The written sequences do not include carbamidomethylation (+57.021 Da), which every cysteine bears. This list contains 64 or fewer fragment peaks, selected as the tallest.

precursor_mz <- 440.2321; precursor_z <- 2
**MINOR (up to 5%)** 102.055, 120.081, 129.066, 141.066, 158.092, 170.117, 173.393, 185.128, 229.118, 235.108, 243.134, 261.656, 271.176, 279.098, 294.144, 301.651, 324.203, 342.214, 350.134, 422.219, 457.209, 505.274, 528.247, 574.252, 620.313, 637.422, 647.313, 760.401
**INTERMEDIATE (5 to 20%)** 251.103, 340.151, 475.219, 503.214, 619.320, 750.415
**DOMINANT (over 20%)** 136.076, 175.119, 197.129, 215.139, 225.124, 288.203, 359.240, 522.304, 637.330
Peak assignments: 175.119 y1 +R | 288.203 y2 +L | 359.240 y3 +A | 522.304 y4 +Y | 261.656 y4^2+ | 637.330 y5 +D | 750.415 y6 +L | 243.134 b2 +EL | 158.092 y1-NH3 | 271.176 y2-NH3 | 342.214 y3-NH3 | 505.274 y4-NH3 | 619.320 y5-H2O | 225.124 b2-H2O | 340.151 b3-H2O | 503.214 b4-H2O | 574.252 b5-H2O | 102.055 a1 | 215.139 a2 | 185.128 internal AL | 229.118 internal LD | 235.108 internal YA | 251.103 internal DY-CO | 279.098 internal DY | 350.134 internal DYA | 136.076 immonium Y
Peptide call: ELDYALR [99%]
Bonds covered: 6 of 6 | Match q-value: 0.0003 | Protein match: SnoaL-like domain protein (FEAC_10700, A0A0D8FV33) | Protein positions: 69-75 | Protein's organism: Ferrimicrobium acidiphilum | Neutral mass: 878.450 Da | Order not fixed by the main ion series: none

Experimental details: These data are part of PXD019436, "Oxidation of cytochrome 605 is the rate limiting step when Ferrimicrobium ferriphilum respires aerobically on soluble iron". The material is from Ferrimicrobium acidiphilum DSM 19497. Experimental condition: run type: fraction series; strain: DSM 19497; material: cells; fraction: basic reverse phase fraction 05. Proteolysis was carried out with trypsin. Acquisition details: instrument Orbitrap Fusion, fragmentation HCD.